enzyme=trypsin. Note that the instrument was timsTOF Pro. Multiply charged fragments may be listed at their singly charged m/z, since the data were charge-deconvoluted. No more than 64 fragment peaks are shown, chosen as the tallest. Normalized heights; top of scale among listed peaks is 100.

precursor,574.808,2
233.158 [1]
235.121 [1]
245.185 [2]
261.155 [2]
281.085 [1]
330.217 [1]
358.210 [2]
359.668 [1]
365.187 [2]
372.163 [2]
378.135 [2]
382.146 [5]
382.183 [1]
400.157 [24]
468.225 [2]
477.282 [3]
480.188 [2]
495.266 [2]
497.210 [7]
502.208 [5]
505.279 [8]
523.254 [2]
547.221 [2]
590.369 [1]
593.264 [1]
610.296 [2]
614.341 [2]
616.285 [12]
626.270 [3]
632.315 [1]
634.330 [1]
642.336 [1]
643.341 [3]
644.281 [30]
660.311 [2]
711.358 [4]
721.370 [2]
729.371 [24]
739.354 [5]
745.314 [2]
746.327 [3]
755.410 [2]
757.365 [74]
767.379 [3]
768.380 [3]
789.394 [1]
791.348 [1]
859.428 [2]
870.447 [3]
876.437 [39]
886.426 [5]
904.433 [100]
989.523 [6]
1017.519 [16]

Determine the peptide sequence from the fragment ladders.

The precursor, m/z 574.808 with charge state 2+, has neutral mass 1147.601 Da.

The b ladder begins at 1.007 (a proton) and is read from the N-terminus:
b? 400.157: +399.150 = unidentified residues
b? 497.210: +97.053 = P
b? 644.281: +147.071 = F
b? 757.365: +113.084 = L/I
b? 904.433: +147.068 = F
b? 1017.519: +113.086 = L/I
From the final b ion to the full peptide (MH+, water subtracted): 113.08 = L/I

Partial sequence: [gap 399.150]PFLFLL. Read L as L or I.

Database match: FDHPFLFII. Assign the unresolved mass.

FDH weighs 399.154, for the gap of 399.150.
The whole peptide comes to 1147.607 Da, against 1147.601 measured.

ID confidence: 0.99
Annotation:
mz,ion
245.185,y2+
400.157,b3+
497.210,b4+
644.281,b5+
757.365,b6+
904.433,b7+
1017.519,b8+
382.146,b3-H2O+
626.270,b5-H2O+
739.354,b6-H2O+
886.426,b7-H2O+
372.163,a3+
616.285,a5+
729.371,a6+
876.437,a7+
989.523,a8+
358.210,internal-PFL
495.266,internal-HPFL
505.279,internal-PFLF